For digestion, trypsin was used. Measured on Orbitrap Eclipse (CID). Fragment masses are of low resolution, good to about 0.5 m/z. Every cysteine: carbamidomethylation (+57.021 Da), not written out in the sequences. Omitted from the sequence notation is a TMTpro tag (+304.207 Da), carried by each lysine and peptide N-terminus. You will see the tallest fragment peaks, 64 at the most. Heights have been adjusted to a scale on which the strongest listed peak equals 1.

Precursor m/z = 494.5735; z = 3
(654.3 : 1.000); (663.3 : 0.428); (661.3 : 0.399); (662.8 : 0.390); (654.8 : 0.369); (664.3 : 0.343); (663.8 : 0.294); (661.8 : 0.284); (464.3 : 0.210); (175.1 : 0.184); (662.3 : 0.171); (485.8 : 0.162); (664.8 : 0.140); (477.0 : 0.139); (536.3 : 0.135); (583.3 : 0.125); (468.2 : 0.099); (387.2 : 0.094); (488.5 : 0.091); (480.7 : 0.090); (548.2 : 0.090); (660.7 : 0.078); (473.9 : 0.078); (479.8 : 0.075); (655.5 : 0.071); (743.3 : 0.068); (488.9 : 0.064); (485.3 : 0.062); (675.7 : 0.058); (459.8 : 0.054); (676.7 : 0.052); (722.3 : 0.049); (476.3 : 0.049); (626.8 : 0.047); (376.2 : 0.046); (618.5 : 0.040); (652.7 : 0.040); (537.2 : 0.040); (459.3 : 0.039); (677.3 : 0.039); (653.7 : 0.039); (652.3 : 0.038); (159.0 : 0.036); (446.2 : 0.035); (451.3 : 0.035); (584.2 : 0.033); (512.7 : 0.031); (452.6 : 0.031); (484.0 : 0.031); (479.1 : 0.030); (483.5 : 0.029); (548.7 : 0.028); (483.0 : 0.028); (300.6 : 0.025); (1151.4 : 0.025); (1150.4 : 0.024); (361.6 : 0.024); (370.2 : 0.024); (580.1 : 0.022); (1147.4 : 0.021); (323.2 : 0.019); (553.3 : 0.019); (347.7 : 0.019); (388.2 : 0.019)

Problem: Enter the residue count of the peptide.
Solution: Residues: 9.

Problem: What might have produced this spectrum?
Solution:
#1 ACWCGRPDR: 0.99

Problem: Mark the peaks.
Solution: 159.0 immonium W; 175.1 y1; 300.6 y5(2+); 370.2 y3-NH3; 376.2 b1; 387.2 y3; 388.2 y3 M+1; 473.9 y7(2+); 488.5 prec-H2O(3+); 536.3 b2; 537.2 b2 M+1; 548.2 b6(2+); 583.3 y5-NH3; 584.2 y5-NH3 M+1; 654.3 b8(2+); 722.3 b3

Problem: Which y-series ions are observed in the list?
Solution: y1, y3, y5 and y7.

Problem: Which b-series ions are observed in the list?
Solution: b1, b2, b3, b6 and b8.

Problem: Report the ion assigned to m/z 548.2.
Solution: That peak, m/z 548.2, is b6(2+): the first 6 residues (ACWCGR), charge 2+.